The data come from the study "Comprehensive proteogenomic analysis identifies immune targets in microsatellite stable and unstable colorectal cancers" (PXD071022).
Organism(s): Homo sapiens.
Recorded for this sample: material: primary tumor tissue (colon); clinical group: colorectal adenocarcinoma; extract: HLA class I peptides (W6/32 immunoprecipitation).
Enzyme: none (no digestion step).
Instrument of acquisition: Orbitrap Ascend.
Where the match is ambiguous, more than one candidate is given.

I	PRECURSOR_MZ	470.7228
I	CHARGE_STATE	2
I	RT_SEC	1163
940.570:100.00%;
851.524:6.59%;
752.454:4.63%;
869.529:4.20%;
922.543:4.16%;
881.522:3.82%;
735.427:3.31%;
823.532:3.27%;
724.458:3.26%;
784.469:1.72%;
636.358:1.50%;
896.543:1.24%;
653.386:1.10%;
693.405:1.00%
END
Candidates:
#1 SPEAHTVEA (prob. 60%)
Peak assignments: nothing assigned